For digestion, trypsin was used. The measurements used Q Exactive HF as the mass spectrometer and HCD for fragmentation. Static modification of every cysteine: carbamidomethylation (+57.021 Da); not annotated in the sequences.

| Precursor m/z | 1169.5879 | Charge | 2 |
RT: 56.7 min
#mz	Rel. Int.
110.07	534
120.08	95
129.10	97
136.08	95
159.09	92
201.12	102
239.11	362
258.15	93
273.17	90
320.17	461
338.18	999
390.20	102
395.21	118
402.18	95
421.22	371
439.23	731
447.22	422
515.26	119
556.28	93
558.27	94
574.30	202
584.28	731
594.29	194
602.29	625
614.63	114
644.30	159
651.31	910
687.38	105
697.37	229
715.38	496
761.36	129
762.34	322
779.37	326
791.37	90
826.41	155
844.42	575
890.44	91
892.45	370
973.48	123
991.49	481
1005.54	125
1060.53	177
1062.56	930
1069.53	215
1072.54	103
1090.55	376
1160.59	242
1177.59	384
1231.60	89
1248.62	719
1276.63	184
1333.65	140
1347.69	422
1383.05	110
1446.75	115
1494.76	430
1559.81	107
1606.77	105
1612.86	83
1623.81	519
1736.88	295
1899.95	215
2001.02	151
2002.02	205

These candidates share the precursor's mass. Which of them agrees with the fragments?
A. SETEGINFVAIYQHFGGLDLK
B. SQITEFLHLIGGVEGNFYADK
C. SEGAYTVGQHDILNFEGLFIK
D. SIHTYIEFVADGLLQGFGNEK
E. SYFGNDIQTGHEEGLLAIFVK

D

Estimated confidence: secure
Fragment assignments: 110.07 immonium H, 120.08 immonium F, 129.10 y1-H2O, 136.08 immonium Y, 201.12 b2, 239.11 int HT, 258.15 y2-H2O, 320.17 b3-H2O, 338.18 b3, 390.20 y3, 402.18 int HTY, 421.22 b4-H2O, 439.23 b4, 447.22 y4, 515.26 int IHTY, 574.30 a5, 584.28 b5-H2O, 594.29 y5, 602.29 b5, 651.31 y6, 687.38 a6, 697.37 b6-H2O, 715.38 b6, 761.36 y7-H2O, 762.34 y7-NH3, 779.37 y7, 826.41 b7-H2O, 844.42 b7, 892.45 y8, 973.48 b8-H2O, 991.49 b8, 1005.54 y9, 1060.53 y19-H2O++, 1062.56 y10, 1069.53 y19++, 1090.55 b9, 1160.59 precursor-H2O++, 1177.59 y11, 1231.60 y12-NH3, 1248.62 y12, 1276.63 b11, 1333.65 b12, 1347.69 y13, 1494.76 y14, 1559.81 b14, 1606.77 y15-NH3, 1623.81 y15, 1736.88 y16, 1899.95 y17